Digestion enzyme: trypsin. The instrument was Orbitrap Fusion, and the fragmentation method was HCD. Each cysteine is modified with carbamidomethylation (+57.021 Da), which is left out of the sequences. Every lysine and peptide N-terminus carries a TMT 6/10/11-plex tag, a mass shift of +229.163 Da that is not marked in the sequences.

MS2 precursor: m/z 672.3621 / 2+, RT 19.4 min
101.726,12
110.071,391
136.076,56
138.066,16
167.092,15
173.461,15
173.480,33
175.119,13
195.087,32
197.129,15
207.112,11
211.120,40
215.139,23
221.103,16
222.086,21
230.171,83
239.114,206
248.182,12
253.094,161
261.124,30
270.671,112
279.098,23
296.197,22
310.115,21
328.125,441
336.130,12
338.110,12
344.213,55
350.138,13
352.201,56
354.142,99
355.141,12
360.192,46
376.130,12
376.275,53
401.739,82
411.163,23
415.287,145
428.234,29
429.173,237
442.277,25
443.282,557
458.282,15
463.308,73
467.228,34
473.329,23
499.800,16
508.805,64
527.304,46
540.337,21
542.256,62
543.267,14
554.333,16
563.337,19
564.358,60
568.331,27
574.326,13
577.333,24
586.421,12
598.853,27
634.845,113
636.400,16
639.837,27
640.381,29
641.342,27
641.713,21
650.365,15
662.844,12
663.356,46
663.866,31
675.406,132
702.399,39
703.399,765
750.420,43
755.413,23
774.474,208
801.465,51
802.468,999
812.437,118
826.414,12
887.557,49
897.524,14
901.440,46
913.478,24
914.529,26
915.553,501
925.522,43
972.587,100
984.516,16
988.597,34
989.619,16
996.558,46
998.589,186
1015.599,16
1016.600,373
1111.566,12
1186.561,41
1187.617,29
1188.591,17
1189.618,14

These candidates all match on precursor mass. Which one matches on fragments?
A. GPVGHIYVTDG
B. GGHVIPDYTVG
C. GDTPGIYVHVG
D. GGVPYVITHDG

D, sequence GGVPYVITHDG. How many b and y ions match? 3 for A, 2 for B, 1 for C and 13 for D.

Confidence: secure, 99%
Fragment assignments:
  110.071 imm. H
  136.076 imm. Y
  197.129 int(VP)
  211.120 int(TH-CO)
  215.139 int(IT)
  221.103 int(TH-H2O)
  230.171 cleaved tag
  239.114 int(TH)
  253.094 int(HD)
  261.124 int(PY)
  310.115 y3-H2O
  328.125 y3
  336.130 int(THD-H2O)
  344.213 b2
  352.201 int(ITH)
  354.142 int(THD)
  360.192 int(VPY)
  411.163 y4-H2O
  415.287 a3
  429.173 y4
  443.282 b3
  467.228 int(ITHD)
  540.337 b4
  542.256 y5
  568.331 b9-H2O(2+)
  574.326 int(PYVIT)
  577.333 b9(2+)
  634.845 b10(2+)
  663.356 prec-H2O(2+)
  675.406 a5
  703.399 b5
  774.474 a6
  802.468 b6
  887.557 a7
  901.440 y8
  915.553 b7
  998.589 b8-H2O
  1016.600 b8